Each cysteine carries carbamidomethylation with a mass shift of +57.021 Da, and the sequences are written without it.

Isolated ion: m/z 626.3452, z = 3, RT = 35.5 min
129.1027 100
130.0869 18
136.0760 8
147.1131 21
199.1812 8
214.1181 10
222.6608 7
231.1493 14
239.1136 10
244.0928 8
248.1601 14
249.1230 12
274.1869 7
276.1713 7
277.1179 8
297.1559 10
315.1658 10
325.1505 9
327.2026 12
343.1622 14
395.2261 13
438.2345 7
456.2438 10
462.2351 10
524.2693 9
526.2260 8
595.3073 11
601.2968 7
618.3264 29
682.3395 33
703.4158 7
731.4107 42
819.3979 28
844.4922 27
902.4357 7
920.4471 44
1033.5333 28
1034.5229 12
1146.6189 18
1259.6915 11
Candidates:
- KFEGGVIIITHSAEFTK: 99%
Mods: none
Theoretical neutral mass: 1876.0094 Da
Organism: Sordaria macrospora
Observed mass: 1876.014 Da
Fragment matches:
129.1027 100 y1-H2O
130.0869 18 y1-NH3
136.0760 8 ?
147.1131 21 y1
199.1812 8 ?
214.1181 10 GGV internal
222.6608 7 ?
231.1493 14 ?
239.1136 10 TH internal
244.0928 8 EGG internal
248.1601 14 y2
249.1230 12 FT internal
274.1869 7 ?
276.1713 7 b2
277.1179 8 FE internal
297.1559 10 ?
315.1658 10 ?
325.1505 9 ?
327.2026 12 GGVI internal
343.1622 14 EGGV internal
395.2261 13 y3
438.2345 7 ?
456.2438 10 ?
462.2351 10 b4
524.2693 9 y4
526.2260 8 ?
595.3073 11 y5
601.2968 7 b6-NH3
618.3264 29 b6
682.3395 33 y6
703.4158 7 a7
731.4107 42 b7
819.3979 28 y7
844.4922 27 b8
902.4357 7 y8-H2O
920.4471 44 y8
1033.5333 28 y9
1034.5229 12 ?
1146.6189 18 y10
1259.6915 11 y11

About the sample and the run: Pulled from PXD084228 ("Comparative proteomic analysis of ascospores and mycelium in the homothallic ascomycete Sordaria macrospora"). Source organism: Sordaria macrospora. The sample: genotype: wild type; medium: SWG medium. Protease: trypsin. The fragmentation method was HCD, and the measurements were made on Q Exactive HF.